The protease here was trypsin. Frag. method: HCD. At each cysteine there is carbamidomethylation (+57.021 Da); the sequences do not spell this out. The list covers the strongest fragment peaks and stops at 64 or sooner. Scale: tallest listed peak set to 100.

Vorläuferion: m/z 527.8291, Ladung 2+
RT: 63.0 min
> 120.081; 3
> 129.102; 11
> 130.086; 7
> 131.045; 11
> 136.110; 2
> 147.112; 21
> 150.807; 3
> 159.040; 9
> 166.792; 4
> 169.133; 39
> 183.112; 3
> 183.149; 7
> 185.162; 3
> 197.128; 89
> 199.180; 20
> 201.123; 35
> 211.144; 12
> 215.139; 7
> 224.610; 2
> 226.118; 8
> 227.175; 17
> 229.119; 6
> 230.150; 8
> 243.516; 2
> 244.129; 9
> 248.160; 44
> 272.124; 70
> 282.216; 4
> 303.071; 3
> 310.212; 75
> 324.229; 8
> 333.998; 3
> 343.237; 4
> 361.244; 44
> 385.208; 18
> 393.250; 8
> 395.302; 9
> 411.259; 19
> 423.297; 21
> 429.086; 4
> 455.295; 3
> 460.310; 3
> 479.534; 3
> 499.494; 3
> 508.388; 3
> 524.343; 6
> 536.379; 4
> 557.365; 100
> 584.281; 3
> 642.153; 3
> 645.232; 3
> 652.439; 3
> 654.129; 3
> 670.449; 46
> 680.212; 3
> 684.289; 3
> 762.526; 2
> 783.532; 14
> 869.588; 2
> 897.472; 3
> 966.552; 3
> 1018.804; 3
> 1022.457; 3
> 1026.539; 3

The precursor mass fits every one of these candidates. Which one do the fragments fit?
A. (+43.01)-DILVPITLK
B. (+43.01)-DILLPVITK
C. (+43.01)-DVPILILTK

B; (+43.01)-DILLPVITK. The b and y ion matches total 7 for A, 10 for B and 4 for C.

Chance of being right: 0.99
Annotation: 129.102: y_1-H2O | 130.086: y_1-NH3 | 131.045: a_1 | 147.112: y_1 | 159.040: b_1 | 169.133: int(PV-CO) | 183.149: int(LP-CO) | 197.128: int(PV) | 199.180: int(IL-CO) | 211.144: int(LP) | 215.139: int(IT) | 227.175: int(IL) | 230.150: y_2-H2O | 244.129: a_2 | 248.160: y_2 | 272.124: b_2 | 310.212: int(LPV) | 324.229: int(LLP) | 343.237: y_3-H2O | 361.244: y_3 | 385.208: b_3 | 411.259: int(PVIT) | 423.297: int(LLPV) | 460.310: y_4 | 557.365: y_5 | 652.439: y_6-H2O | 670.449: y_6 | 783.532: y_7